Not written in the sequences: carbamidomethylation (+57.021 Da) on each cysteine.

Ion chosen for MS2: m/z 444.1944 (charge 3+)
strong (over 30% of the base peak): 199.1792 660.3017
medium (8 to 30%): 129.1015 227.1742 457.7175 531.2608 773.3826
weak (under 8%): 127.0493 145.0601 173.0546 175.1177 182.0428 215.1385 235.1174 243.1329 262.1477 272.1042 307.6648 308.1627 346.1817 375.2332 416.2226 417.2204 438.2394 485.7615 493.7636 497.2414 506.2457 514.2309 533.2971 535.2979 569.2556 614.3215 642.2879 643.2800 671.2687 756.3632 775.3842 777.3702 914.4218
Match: GDM[+15.9949]PHDEGTLSR
Probability correct: 90%
Other possibilities: none
Calculated mass: 1329.5619 Da
Precursor mass error: -0.4 ppm
Explained intensity: 14%
Bonds covered: 8 of 11
Source protein: Calponin-like protein OV9M (clik-1, Q23050)
Location: 275-286
Species: Caenorhabditis elegans
Order taken from the database: G1-D2, D6-E7, G8-T9
Ions assigned: 145.0601 -> a2, 173.0546 -> b2, 175.1177 -> y1, 262.1477 -> y2, 375.2332 -> y3, 457.7175 -> y8²⁺, 497.2414 -> y9-H2O²⁺, 506.2457 -> y9²⁺, 533.2971 -> y5, 777.3702 -> y7, 914.4218 -> y8

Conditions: The sample is from Caenorhabditis elegans. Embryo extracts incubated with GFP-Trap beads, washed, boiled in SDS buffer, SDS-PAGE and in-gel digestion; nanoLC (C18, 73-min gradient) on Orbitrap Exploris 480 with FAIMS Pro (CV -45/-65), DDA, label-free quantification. The digesting enzyme was trypsin. These are HCD spectra acquired on Orbitrap Exploris 480.